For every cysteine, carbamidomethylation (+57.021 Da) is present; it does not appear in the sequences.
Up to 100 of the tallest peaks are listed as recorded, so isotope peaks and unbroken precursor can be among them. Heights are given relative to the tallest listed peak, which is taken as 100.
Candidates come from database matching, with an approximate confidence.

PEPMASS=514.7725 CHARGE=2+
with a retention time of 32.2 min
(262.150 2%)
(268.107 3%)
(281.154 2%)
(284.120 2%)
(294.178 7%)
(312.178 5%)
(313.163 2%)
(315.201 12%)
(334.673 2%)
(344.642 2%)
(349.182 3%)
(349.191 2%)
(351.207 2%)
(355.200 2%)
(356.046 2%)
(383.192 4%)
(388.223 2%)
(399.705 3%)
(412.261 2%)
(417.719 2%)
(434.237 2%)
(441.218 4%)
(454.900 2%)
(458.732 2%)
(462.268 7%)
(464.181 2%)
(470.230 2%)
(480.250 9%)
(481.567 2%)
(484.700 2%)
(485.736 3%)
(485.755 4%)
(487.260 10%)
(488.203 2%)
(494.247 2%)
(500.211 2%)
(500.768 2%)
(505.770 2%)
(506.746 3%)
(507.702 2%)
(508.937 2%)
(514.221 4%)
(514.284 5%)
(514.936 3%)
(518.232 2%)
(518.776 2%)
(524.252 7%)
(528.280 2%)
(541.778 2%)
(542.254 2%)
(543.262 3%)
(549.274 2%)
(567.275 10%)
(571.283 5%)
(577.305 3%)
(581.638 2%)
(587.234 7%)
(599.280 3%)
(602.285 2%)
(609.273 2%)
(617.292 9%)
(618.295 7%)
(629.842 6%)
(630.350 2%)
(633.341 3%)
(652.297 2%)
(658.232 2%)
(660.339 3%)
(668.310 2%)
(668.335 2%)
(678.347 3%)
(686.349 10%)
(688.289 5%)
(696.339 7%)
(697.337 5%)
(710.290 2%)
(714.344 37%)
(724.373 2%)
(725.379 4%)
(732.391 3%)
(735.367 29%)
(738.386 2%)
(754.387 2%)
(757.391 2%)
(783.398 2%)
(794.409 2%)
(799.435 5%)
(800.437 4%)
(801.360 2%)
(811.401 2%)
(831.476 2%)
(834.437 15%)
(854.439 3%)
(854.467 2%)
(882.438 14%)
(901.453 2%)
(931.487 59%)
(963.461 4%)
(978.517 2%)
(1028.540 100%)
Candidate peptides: {"PPVGESFPAK": 0.99}
Calculated mass: 1027.5338 Da; Precursor error: -3.3 ppm; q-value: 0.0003; Precursor neutral mass: 1027.530 Da; Specificity: one end was not made by the enzyme; Order not shown by the fragments: none
Explained peaks:
b3 294.178
y3 315.201
b4 351.207
int. PVGE 383.192
y8(2+) 417.719
y4 462.268
b5 480.250
p-H2O(2+) 505.770
b6-H2O 549.274
b6 567.275
int. PVGESF 617.292
int. PVGESF 13C 618.295
y6-H2O 660.339
y6 678.347
a7 686.349
b7-H2O 696.339
b7-H2O 13C 697.337
b7 714.344
y7 735.367
a8 783.398
b8 811.401
y8 834.437
a9 854.439
b9 882.438
y9 931.487
p 1028.540

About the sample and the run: Sample from Caulobacter vibrioides NA1000. The sample: strain: NA1000; material: whole cells. Proteolysis: trypsin. The peptides were measured on timsTOF Pro.